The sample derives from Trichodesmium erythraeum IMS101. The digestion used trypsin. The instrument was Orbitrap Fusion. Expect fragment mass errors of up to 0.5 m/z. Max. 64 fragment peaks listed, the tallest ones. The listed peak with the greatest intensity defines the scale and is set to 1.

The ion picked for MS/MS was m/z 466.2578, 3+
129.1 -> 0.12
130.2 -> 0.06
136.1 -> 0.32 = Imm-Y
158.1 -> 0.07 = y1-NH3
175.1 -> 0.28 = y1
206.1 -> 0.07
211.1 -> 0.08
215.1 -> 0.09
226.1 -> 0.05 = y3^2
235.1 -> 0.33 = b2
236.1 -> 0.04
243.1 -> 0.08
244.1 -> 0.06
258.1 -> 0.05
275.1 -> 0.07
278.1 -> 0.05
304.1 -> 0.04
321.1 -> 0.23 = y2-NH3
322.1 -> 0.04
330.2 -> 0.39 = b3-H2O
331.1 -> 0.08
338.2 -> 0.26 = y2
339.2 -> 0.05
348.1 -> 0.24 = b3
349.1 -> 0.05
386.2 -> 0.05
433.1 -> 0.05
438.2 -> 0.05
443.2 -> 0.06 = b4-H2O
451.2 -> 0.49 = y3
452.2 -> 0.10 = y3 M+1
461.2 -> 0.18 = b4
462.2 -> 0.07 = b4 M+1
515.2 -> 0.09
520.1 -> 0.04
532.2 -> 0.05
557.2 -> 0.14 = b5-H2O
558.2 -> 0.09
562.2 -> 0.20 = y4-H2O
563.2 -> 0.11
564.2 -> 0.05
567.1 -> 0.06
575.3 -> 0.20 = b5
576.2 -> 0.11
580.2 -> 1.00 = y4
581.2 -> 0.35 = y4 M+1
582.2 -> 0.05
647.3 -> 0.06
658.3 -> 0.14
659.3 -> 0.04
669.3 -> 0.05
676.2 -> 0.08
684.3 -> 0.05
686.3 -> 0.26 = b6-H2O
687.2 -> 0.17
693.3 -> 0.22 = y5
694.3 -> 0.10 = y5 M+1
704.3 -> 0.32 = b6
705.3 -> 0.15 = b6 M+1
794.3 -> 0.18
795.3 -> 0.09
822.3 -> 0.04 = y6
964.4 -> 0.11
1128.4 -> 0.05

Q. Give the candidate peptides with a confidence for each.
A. HPLINELEIYR - confident, 99%

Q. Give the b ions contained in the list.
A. b2, b3, b4, b5 and b6.

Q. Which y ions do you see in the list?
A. y1, y2, y3, y4, y5 and y6.

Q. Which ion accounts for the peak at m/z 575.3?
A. m/z 575.3 is assigned as b5, that is, the first 5 residues (HPLIN), charge 1+.

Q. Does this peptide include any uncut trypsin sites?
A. No site was missed.